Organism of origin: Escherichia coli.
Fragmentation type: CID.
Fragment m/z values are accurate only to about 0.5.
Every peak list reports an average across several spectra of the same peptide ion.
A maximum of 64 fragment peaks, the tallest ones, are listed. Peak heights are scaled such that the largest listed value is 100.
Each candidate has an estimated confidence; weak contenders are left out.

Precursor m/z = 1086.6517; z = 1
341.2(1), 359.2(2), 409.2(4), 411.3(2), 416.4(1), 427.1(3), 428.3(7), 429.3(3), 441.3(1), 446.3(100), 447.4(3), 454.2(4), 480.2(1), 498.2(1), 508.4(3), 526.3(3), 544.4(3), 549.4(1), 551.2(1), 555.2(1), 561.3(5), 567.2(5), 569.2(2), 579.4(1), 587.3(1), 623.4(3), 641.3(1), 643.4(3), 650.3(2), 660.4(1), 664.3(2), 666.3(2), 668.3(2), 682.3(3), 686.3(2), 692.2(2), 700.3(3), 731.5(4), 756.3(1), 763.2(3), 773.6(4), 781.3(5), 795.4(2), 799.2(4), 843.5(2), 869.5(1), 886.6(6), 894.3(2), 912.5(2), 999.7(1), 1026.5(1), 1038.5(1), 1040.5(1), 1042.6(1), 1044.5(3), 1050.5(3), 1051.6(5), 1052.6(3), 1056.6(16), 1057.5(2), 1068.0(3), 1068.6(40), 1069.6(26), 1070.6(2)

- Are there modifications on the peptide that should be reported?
  Modifications to report: none.

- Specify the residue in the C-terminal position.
  Arginine, i.e. R.

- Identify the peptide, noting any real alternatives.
  SLLLVDSALR (confidence 0.99)

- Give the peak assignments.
  446.3 y4, 447.4 y4 iso1, 508.4 b5-H2O, 623.4 b6-H2O, 1068.6 precursor-H2O